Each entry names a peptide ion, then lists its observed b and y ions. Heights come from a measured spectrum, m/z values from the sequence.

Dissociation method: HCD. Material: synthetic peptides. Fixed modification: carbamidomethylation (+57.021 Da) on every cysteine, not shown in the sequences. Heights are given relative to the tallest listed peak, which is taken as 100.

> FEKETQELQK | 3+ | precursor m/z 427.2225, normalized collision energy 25
147.113 34 y1
194.631 2 y3++
259.153 3 y4++
267.632 2 b4++
275.171 19 y2
277.118 33 b2
318.155 10 b5++
323.182 3 y5++
373.706 3 y6++
382.185 15 b6++
388.255 42 y3
405.213 3 b3
446.706 13 b7++
502.275 100 y8++
503.248 2 b8++
517.298 72 y4
534.256 9 b4
566.796 71 y9++
635.304 9 b5
645.357 10 y5
746.404 9 y6
763.362 6 b6
875.447 12 y7
892.405 7 b7
1005.489 3 b8

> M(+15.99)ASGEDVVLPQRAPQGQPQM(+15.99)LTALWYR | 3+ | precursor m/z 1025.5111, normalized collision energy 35
175.119 43 y1
219.080 100 b2
306.112 27 b3
338.182 18 y2
363.133 9 b4
492.176 17 b5
524.262 19 y3
607.203 28 b6
637.346 10 y4
647.834 15 y10++
706.271 20 b7
805.340 16 b8
809.430 22 y6
922.515 17 y7
1069.550 11 y8
1079.055 98 y18++
1135.597 49 y19++
1185.131 33 y20++
1234.665 9 y21++
1292.179 13 y22++
1294.661 24 y10
1428.727 11 y25++

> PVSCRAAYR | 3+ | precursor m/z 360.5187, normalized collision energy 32
175.119 70 y1
197.128 5 b2
318.682 6 y5++
338.182 7 y2
398.698 6 y6++
409.219 12 y3
442.214 88 y7++
480.257 26 y4
491.748 100 y8++

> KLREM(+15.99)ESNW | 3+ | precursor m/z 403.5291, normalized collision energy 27
205.097 31 y1
242.186 1 b2
337.686 3 b5++
398.287 2 b3
402.208 16 b6++
445.724 28 b7++
502.745 100 b8++
527.330 4 b4
674.365 3 b5
803.408 4 b6
890.440 2 b7

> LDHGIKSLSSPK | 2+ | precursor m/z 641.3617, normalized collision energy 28
147.113 2 y1
229.118 1 b2
244.166 16 y2
331.198 3 y3
366.177 9 b3
418.230 2 y4
423.199 4 b4
458.777 1 y9++
519.783 1 b10++
527.306 100 y10++
531.314 1 y5
536.283 7 b5
568.309 2 b11++
584.820 11 y11++
618.346 6 y6
664.378 2 b6
746.441 9 y7
751.410 1 b7
859.525 3 y8
864.494 1 b8
916.546 14 y9
951.526 2 b9
1038.558 8 b10
1053.605 1 y10

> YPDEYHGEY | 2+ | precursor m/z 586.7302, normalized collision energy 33
182.081 19 y1
261.123 5 b2
311.124 1 y2
368.145 2 y3
376.150 3 b3
403.161 3 b6++
431.672 4 b7++
496.193 12 b8++
505.193 100 b4
505.199 100 y8++
505.204 100 y4
668.256 14 b5
668.267 14 y5
797.310 12 y6
805.315 3 b6
862.337 1 b7
912.337 41 y7
991.379 5 b8
1009.390 35 y8

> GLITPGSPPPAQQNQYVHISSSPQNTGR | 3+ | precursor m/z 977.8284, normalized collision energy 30
171.113 10 b2
175.119 12 y1
284.197 25 b3
385.245 35 b4
592.294 5 y11++
626.351 7 b7
672.342 15 y6
759.374 9 y7
846.406 7 y8
908.440 6 y16++
933.438 40 y9
1046.522 20 y10
1056.515 22 y19++
1105.041 49 y20++
1153.567 100 y21++
1183.581 21 y11
1197.083 11 y22++
1225.594 9 y23++
1274.120 59 y24++
1282.650 9 y12

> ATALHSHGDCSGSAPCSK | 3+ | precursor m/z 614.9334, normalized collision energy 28
147.113 4 y1
173.092 25 b2
234.145 13 y2
244.129 8 b3
246.118 1 y4++
357.213 5 b4
359.685 4 b7++
388.196 4 b8++
394.175 4 y3
445.709 28 b9++
477.194 9 y9++
491.228 65 y4
494.272 9 b5
525.725 40 b10++
562.265 17 y5
569.241 18 b11++
581.304 4 b6
597.751 14 b12++
631.748 12 y12++
641.267 15 b13++
649.297 24 y6
675.264 33 y13++
676.786 16 b14++
706.319 53 y7
718.363 11 b7
743.794 91 y14++
793.351 42 y8
800.336 46 y15++
805.328 4 b16++
835.854 100 y16++
886.378 10 y17++
890.411 7 b9
953.382 19 y9
1050.442 2 b10
1068.408 5 y10
1125.430 11 y11
1262.489 2 y12
1281.528 1 b13
1349.521 3 y13
1352.565 1 b14

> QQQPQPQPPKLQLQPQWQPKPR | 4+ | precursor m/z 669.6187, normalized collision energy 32
175.119 7 y1
249.163 5 y4++
257.124 19 b2
272.172 10 y2
385.183 10 b3
497.319 39 y4
518.788 28 y8++
610.294 5 b5
614.356 27 y15+++
625.378 13 y5
639.359 4 y10++
689.393 15 y17+++
759.931 4 y12++
764.431 6 y19+++
811.457 28 y6
872.504 12 y14++
921.031 100 y15++
1033.587 33 y17++
1036.569 56 y8
1164.627 6 y9

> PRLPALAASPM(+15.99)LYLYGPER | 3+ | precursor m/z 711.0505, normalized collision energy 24
175.119 5 y1
324.713 3 b6++
360.232 15 b7++
367.245 3 b3
395.750 14 b8++
401.214 10 y3
439.266 11 b9++
449.227 2 y7++
458.236 35 y4
487.793 2 b10++
535.335 2 b5
561.310 20 b11++
617.852 25 b12++
621.299 46 y5
627.813 100 y10++
648.419 6 b6
671.329 13 y11++
699.384 27 b13++
706.848 7 y12++
719.456 17 b7
734.383 36 y6
755.926 14 b14++
790.493 18 b8
837.458 10 b15++
877.525 46 b9
897.446 29 y7
1010.531 18 y8
1157.566 6 y9
1254.619 17 y10
1341.651 4 y11

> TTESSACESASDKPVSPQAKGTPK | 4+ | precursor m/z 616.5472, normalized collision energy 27
147.113 3 y1
203.103 56 b2
332.145 5 b3
413.743 13 y8++
419.177 5 b4
457.259 4 y9++
533.290 5 y16+++
555.319 16 y11++
576.304 7 y17+++
619.367 6 y12++
629.647 27 y18+++
653.326 26 y19+++
682.337 30 y20+++
711.348 81 y21+++
720.396 7 y14++
754.362 100 y22+++
755.915 9 y15++
788.045 8 y23+++
799.431 35 y16++
826.478 7 y8
863.952 23 y17++
913.510 5 y9
943.967 20 y18++
1023.002 7 y20++
1109.631 5 y11

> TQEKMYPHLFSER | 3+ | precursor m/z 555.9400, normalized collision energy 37
175.119 54 y1
230.114 38 b2
304.162 3 y2
359.156 8 b3
391.194 17 y3
394.706 40 y6++
439.707 2 b7++
443.233 37 y7++
487.251 2 b4
508.237 5 b8++
524.764 9 y8++
538.262 96 y4
590.284 6 y9++
618.292 7 b5
651.346 100 y5
654.332 8 y10++
718.853 3 y11++
781.355 9 b6
788.405 34 y6
878.408 3 b7
885.458 98 y7
1015.467 2 b8
1048.521 24 y8
1179.562 15 y9

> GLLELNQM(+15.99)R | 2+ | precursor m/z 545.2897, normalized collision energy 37
171.113 88 b2
175.119 30 y1
282.632 2 y4++
284.197 44 b3
322.154 17 y2
339.174 9 y5++
413.239 12 b4
450.213 24 y3
460.237 1 y7++
564.256 72 y4
677.340 100 y5
806.383 74 y6
919.467 21 y7

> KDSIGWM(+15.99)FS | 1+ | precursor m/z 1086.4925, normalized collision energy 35
244.129 100 b2
253.118 7 y2
331.161 33 b3
400.154 41 y3
444.245 43 b4
501.267 30 b5
586.233 9 y4
687.346 93 b6
756.339 7 y6
834.381 21 b7
981.450 9 b8